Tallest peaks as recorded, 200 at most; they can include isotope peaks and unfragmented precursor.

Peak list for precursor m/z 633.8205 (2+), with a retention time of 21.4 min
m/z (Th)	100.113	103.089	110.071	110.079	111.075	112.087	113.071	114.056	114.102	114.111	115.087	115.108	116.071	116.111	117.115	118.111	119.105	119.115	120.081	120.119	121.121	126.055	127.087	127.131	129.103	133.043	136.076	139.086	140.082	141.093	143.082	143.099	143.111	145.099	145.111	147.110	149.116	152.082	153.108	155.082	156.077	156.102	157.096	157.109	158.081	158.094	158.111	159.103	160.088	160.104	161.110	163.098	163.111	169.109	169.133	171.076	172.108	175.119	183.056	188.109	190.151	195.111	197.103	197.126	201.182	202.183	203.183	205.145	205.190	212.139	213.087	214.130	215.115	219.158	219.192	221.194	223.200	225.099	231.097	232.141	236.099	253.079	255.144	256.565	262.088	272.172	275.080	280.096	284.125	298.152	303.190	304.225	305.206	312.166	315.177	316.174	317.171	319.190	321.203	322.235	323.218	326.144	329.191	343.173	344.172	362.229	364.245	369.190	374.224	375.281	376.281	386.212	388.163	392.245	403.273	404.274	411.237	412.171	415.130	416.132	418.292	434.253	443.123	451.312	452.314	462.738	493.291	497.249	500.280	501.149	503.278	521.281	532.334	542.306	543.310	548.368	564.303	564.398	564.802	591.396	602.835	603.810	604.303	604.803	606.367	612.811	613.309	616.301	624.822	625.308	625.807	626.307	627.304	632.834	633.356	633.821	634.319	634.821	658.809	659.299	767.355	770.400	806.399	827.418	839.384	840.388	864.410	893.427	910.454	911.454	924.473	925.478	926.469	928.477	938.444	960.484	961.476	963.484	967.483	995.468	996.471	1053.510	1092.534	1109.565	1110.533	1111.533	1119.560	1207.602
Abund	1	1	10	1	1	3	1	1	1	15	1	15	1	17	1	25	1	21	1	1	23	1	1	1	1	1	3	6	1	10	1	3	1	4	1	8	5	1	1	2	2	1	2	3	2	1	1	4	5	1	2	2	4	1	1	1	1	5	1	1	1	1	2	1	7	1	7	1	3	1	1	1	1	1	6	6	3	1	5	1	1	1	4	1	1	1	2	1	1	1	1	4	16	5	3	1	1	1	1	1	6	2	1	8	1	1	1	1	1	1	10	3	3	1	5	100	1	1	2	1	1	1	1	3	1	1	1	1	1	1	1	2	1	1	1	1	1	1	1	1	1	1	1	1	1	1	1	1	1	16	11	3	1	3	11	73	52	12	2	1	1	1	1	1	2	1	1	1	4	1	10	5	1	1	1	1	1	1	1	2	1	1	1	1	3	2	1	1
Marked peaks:
  175.12 y1 +R
  272.17 y2 +P
  329.19 y3 +G
  542.31 y6 +GGV
  770.40 y8 +PM
  827.42 y9 +G
  924.47 y10 +P
  462.74 y10^2
  1053.51 y11 +E
  1110.53 y12 +G
  214.13 b2 +RG
  343.17 b3 +E
  497.25 b5 +PG
  839.38 b9
  938.44 b10 +V
  995.47 b11 +G
  1092.53 b12 +P
  157.11 y1-H2O
  158.09 y1-NH3
  255.14 y2-NH3
  312.17 y3-NH3
  411.24 y4-NH3
  197.10 b2-NH3
  326.14 b3-NH3
  315.18 a3
  910.45 a10
  967.48 a11
  624.82 parent-H2O^2
  625.31 parent-NH3^2
  633.82 parent^2
  112.09 immonium R-NH3
  114.10 reporter
  114.11 reporter
  115.11 reporter
  116.11 reporter
  117.12 reporter
  118.11 reporter
  119.11 reporter
  119.12 reporter
  120.12 reporter
  121.12 reporter
  543.31 y6+i
  625.81 parent-NH3^2+i
  626.31 parent-NH3^2+2i
  634.32 parent^2+i
  634.82 parent^2+2i
  840.39 b9+i
  911.45 a10+i
  925.48 y10+i
  996.47 b11+i
  1111.53 y12+i
Interpretation: RGEPGPMGGVGPR
Reliability: 0.99
Formula: C52H87N19O16S
Error: -2.7 ppm
Intensity explained: 51%
Backbone bonds with an ion: 10 of 12
Precursor neutral mass: 1265.626 Da
Residues the ladder does not order: P6-M7

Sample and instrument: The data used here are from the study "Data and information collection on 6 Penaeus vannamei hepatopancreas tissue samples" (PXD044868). The sample under study is from Penaeus vannamei. Digested with trypsin. Source instrument: Q Exactive HF.